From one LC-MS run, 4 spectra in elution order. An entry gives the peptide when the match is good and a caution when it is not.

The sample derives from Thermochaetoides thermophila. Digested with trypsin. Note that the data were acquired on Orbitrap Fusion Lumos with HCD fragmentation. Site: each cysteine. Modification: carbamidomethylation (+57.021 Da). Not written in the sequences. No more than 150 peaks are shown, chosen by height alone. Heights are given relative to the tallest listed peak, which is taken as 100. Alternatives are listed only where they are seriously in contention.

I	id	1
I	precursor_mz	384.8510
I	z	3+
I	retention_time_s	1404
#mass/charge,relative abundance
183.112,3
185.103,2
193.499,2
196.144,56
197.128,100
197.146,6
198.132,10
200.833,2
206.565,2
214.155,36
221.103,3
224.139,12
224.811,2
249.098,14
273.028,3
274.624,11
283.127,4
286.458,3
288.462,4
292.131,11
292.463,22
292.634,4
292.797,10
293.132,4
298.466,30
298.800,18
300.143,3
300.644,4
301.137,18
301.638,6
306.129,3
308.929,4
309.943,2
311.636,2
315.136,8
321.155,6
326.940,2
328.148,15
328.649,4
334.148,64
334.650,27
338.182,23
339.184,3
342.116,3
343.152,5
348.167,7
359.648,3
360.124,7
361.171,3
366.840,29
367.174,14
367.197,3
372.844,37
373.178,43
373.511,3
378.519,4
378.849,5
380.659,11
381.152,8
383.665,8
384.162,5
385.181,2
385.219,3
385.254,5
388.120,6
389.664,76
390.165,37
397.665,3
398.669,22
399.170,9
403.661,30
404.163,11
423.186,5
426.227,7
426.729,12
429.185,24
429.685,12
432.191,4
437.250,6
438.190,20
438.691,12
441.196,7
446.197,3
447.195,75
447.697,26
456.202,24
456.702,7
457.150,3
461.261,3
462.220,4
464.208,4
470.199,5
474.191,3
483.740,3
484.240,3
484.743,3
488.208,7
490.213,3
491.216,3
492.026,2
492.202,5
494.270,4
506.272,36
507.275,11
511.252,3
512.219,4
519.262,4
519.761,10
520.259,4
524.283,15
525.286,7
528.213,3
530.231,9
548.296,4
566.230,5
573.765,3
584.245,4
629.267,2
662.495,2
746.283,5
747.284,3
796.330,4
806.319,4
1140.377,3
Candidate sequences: {"QIPEHSVYR, carrying an aluminium ion in place of three protons (+23.958 Da) at an undetermined site": 0.90}
Measured neutral mass: 1151.531 Da
Ion assignments: 447.195: y7-H2O^2, 506.272: y4-H2O, 214.155: a2, 447.697: y7-H2O^2 isotope, 456.202: y7^2, 338.182: y2, 398.669: y6-H2O^2, 524.283: y4, 224.139: b2-H2O, 507.275: y4-H2O isotope, 399.170: y6-H2O^2 isotope, 315.136: b5^2, 525.286: y4 isotope, 456.702: y7^2 isotope, 321.155: y2-NH3, 437.250: y3, 388.120: int PE(al)H, 492.202: b4, 378.849: precursor-H2O^3, 796.330: y6-H2O, 464.208: a4, 474.191: b4-H2O, 306.129: b5-H2O^2, 339.184: y2 isotope, 629.267: b5

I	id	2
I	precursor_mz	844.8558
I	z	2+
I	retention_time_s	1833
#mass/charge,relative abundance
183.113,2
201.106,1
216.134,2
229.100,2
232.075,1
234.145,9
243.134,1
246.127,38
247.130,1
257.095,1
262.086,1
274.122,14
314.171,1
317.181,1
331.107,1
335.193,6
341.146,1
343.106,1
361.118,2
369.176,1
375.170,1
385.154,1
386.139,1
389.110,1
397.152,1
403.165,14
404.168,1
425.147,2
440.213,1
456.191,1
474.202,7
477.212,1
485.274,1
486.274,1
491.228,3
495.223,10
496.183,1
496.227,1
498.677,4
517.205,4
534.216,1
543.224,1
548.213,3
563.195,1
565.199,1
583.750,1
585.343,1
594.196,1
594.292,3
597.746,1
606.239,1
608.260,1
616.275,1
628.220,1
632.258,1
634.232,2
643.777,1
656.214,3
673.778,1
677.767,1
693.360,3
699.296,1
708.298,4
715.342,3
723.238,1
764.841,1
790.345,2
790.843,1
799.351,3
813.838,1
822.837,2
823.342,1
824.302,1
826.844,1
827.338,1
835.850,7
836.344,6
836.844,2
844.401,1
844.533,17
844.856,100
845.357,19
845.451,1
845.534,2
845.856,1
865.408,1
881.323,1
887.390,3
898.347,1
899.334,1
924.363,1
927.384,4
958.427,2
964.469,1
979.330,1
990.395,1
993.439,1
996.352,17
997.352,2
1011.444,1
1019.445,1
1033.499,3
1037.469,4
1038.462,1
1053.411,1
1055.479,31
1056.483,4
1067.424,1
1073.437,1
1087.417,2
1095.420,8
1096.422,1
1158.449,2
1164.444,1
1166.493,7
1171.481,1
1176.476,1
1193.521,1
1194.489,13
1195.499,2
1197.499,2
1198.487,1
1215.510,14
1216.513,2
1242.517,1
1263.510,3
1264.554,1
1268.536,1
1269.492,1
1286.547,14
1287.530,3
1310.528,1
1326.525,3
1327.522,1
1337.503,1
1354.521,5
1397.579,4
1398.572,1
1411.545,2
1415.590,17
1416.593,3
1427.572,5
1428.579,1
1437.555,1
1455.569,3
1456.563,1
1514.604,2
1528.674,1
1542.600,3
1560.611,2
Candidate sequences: {"CIEACPAGDVVCTSK and a sodium ion in place of a proton (+21.982 Da), position not fixed by the fragments": 0.90}
Measured neutral mass: 1687.697 Da
Ion assignments: 844.856: precursor^2, 246.127: a2, 1055.479: y10, 845.357: precursor^2 isotope, 1415.590: y13, 996.352: b9, 274.122: b2, 403.165: b3, 1215.510: y11, 1286.547: y12, 1194.489: b11, 495.223: y4, 234.145: y2, 1095.420: b10, 1166.493: a11, 474.202: b4, 835.850: precursor-H2O^2, 335.193: y3, 1354.521: b12, 1427.572: a13, 708.298: y13^2, 1056.483: y10 isotope, 1037.469: y10-H2O, 1397.579: y13-H2O, 693.360: y6, 1416.593: y13 isotope, 1455.569: b13, 1326.525: a12, 887.390: y8, 594.292: y5, 1542.600: b14, 1514.604: a14, 1216.513: y11 isotope, 216.134: y2-H2O, 958.427: y9, 634.232: b5, 997.352: b9 isotope, 361.118: int EAC, 1197.499: y11-H2O, 1195.499: b11 isotope, 764.841: y14^2, 643.777: y12^2, 845.856: precursor^2 2nd isotope, 1268.536: y12-H2O, 699.296: y13-H2O^2, 1437.555: b13-H2O, 1096.422: b10 isotope, 247.130: a2 isotope, 606.239: a5, 608.260: y11^2, 496.183: int D(na)VVC, 1067.424: a10, 262.086: int CT, 385.154: b3-H2O, 1198.487: y11-NH3, 232.075: int AC, 375.170: a3, 477.212: y4-H2O, 1528.674: y14, 1398.572: y13-H2O isotope, 496.227: y4 isotope, 1428.579: a13 isotope, 317.181: y3-H2O, 456.191: b4-H2O, 404.168: b3 isotope, 343.106: int EAC-H2O, 1176.476: b11-H2O, 1456.563: b13 isotope, 243.134: int IE, 1327.522: a12 isotope, 314.171: int IEA

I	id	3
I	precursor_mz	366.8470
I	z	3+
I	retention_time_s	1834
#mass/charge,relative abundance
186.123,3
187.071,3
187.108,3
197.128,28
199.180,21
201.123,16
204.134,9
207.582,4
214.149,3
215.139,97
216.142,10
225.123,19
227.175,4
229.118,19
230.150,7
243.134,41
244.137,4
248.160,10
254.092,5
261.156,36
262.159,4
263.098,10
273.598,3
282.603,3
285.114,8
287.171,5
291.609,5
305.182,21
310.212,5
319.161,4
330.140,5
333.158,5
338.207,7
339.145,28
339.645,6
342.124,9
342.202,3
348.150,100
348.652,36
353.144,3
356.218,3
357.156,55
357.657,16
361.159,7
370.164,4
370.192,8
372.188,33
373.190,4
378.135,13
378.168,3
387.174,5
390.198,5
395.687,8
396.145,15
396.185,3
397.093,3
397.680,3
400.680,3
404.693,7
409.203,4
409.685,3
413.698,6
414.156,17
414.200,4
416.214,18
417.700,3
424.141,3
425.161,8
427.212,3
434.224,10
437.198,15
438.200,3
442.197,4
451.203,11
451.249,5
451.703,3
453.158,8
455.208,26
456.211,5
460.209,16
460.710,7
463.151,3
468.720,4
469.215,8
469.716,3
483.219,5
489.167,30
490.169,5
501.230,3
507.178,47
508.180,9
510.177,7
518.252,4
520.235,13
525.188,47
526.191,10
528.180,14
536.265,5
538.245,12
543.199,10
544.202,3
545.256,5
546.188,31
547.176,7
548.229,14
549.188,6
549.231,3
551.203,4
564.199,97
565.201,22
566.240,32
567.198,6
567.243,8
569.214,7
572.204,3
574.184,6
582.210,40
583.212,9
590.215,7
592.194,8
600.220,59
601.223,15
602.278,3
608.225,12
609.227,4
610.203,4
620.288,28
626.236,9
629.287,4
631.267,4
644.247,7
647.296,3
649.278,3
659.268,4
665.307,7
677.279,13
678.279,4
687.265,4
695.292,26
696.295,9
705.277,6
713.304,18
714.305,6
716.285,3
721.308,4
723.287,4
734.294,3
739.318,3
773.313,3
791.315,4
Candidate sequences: {"VELIGEEGTK with an aluminium ion in place of three protons (+23.958 Da) (unlocalised)": 0.40, "anything else": 0.60}
Measured neutral mass: 1097.519 Da
Ion assignments: 305.182: y3, 229.118: b2, 416.214: y4-H2O, 201.123: a2, 248.160: y2, 434.224: y4, 626.236: y6-H2O, 285.114: y5-H2O^2, 230.150: y2-H2O, 644.247: y6, 665.307: b6, 569.214: y5-H2O, 287.171: y3-H2O, 370.164: y7-H2O^2, 647.296: b6-H2O, 739.318: y7-H2O, 342.202: b3

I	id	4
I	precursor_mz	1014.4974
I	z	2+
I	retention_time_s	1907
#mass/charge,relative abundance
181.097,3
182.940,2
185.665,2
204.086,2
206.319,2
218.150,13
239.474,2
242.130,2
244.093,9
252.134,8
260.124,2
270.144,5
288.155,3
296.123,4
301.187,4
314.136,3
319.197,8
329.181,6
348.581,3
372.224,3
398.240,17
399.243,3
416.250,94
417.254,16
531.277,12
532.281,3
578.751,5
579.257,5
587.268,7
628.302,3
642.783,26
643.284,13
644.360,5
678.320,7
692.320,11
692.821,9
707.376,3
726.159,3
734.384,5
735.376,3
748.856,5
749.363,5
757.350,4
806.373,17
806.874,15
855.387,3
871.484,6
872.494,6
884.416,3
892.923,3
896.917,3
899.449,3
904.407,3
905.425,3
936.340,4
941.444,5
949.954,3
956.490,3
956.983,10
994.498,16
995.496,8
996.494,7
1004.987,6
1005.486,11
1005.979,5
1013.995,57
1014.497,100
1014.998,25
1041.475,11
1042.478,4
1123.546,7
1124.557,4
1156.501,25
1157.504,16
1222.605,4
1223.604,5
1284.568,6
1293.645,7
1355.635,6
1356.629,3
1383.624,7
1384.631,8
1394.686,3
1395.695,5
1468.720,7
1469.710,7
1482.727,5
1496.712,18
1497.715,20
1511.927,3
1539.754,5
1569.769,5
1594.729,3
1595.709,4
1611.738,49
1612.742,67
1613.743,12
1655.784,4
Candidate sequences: {"DQVEREFHDQVIDPTAK selected as M+1": 0.99}
Monoisotopic mass: 2025.9756 Da
Backbone bonds with an ion: 13 of 16
Measured neutral mass: 2026.980 Da (M+1 peak)
Ion assignments: 1014.497: precursor^2 isotope, 416.250: y4, 1612.742: b13 isotope, 1013.995: precursor^2, 1611.738: b13, 642.783: b10^2, 1156.501: b9, 1014.998: precursor^2 2nd isotope, 1497.715: b12 isotope, 1496.712: b12, 398.240: y4-H2O, 806.373: b13^2, 417.254: y4 isotope, 1157.504: b9 isotope, 806.874: b13^2 isotope, 218.150: y2, 643.284: b10^2 isotope, 531.277: y5, 1613.743: b13 2nd isotope, 1005.486: precursor-NH3^2, 1041.475: b8, 692.320: b11^2, 956.983: y16^2 isotope, 692.821: b11^2 isotope, 244.093: b2, 1384.631: b11 isotope, 319.197: y3, 252.134: int PTA-H2O, 1383.624: b11, 1468.720: a12, 1355.635: a11, 1004.987: precursor-H2O^2, 1284.568: b10, 871.484: y8, 872.494: y8 isotope, 644.360: y6, 748.856: b12^2, 1005.979: precursor-NH3^2 isotope, 749.363: b12^2 isotope, 579.257: b9^2 isotope, 578.751: b9^2, 270.144: int PTA, 1042.478: b8 isotope, 296.123: int DPT-H2O, 757.350: b6, 301.187: y3-H2O, 956.490: y16^2, 399.243: y4-H2O isotope, 1356.629: a11 isotope, 896.917: b15-NH3^2, 628.302: b5, 532.281: y5 isotope, 314.136: int DPT, 904.407: b7, 905.425: b15^2